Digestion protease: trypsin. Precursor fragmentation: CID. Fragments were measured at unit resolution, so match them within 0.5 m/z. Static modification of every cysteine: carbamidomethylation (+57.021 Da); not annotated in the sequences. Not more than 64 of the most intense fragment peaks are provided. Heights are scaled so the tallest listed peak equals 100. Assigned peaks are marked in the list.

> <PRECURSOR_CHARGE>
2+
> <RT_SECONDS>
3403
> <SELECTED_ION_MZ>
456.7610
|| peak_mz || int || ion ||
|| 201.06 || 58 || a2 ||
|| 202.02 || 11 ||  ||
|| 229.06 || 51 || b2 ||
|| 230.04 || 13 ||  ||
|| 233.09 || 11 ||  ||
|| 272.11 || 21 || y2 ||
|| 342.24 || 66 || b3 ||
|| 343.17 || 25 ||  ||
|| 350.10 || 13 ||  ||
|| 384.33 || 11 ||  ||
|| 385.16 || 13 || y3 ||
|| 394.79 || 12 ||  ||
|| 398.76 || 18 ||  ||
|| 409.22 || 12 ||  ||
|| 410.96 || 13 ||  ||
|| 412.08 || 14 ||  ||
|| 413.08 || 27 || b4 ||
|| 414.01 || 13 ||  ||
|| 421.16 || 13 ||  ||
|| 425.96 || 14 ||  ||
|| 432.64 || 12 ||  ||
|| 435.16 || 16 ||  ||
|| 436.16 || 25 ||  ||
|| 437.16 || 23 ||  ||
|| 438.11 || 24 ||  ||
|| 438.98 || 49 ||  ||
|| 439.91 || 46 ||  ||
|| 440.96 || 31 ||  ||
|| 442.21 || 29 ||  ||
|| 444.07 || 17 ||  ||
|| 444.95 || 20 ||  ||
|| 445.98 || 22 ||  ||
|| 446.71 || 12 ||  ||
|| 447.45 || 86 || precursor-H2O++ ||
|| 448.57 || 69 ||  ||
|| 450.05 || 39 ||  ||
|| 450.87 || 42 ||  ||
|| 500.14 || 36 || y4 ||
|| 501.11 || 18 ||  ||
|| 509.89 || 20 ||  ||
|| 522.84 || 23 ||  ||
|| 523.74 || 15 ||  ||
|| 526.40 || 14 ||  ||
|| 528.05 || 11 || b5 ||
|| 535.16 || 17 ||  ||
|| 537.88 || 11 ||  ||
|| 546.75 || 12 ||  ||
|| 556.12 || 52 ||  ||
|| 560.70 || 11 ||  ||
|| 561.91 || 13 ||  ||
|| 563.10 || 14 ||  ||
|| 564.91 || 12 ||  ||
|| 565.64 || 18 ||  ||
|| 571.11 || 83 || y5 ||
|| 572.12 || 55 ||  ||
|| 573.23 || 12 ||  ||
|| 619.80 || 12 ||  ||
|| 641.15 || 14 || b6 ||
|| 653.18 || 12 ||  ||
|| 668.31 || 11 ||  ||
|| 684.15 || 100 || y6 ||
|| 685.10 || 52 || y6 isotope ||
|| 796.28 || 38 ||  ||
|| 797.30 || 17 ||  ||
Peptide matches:
1. DILADLPR [0.99]
Elemental formula: C40H69N11O13; Precursor error: -0.2 ppm; Explained intensity: 37%; Bonds covered: 5 of 7; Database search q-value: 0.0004; Observed mass: 911.507 Da; Residues the ladder does not order: D1-I2, P7-R8